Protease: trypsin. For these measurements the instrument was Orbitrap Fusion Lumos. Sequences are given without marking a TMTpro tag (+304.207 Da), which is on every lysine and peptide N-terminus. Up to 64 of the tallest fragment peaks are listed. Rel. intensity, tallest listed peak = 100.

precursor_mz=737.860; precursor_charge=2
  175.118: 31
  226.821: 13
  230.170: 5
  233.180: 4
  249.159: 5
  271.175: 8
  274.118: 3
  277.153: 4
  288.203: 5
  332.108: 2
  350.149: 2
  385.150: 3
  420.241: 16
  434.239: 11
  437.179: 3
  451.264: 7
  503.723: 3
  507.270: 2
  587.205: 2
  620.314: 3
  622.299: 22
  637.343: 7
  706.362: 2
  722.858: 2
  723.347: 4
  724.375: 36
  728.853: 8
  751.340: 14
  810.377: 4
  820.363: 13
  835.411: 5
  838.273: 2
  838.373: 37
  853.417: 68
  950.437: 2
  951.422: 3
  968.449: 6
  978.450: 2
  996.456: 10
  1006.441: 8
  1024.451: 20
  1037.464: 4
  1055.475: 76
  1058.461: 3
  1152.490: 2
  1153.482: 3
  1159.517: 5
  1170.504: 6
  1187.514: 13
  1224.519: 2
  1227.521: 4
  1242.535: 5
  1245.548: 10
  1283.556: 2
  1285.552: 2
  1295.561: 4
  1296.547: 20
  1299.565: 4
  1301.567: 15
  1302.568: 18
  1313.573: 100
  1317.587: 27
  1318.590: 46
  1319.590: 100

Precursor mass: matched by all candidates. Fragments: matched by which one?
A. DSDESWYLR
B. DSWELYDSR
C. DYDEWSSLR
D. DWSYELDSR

Answer A: DSDESWYLR. Matched b and y fragment ions: 15 for A, 5 for B, 5 for C and 3 for D.

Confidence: confident, 99%
Assigned peaks:
mz,ion
1055.48,y8
853.42,y6
838.37,b5
724.38,y5
175.12,y1
622.30,b3
1024.45,b6
420.24,b1
751.34,b4
820.36,b5-H2O
1187.51,b7
434.24,y3-NH3
996.46,a6
1006.44,b6-H2O
728.85,precursor-H2O++
271.18,y2-NH3
637.34,y4
451.26,y3
968.45,y7
288.20,y2
835.41,y6-H2O
249.16,internal-YL-CO
1159.52,a7
810.38,a5
277.15,internal-YL
723.35,a4
1037.46,y8-H2O
437.18,internal-SWY
620.31,y4-NH3
274.12,internal-SW
951.42,y7-NH3
950.44,y7-H2O
507.27,b2
332.11,internal-SDE
706.36,y5-H2O
350.15,internal-WY